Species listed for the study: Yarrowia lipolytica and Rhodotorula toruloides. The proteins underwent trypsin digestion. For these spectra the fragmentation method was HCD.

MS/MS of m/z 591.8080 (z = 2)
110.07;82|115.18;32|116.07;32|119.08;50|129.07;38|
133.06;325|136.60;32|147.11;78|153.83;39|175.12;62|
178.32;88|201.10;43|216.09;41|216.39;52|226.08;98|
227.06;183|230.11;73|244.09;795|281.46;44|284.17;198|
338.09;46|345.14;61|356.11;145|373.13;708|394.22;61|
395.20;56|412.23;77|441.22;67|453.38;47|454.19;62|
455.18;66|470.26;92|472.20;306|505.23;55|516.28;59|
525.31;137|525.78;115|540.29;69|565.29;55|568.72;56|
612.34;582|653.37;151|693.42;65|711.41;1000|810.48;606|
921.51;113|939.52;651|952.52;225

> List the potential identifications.
DQEVVSLQHK
Match confidence: 99%
Next best: none found

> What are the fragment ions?
mz,ion
110.07,H immonium
147.11,y1
216.09,a2
226.08,b2-H2O
227.06,b2-NH3
244.09,b2
284.17,y2
345.14,a3
356.11,b3-NH3
373.13,b3
394.22,y3-H2O
395.20,y3-NH3
412.23,y3
454.19,b4-H2O
455.18,b4-NH3
470.26,y8++
472.20,b4
525.31,y4
525.78,y9-NH3++
612.34,y5
711.41,y6
810.48,y7
921.51,y8-H2O
939.52,y8

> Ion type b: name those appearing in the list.
b2, b3 and b4.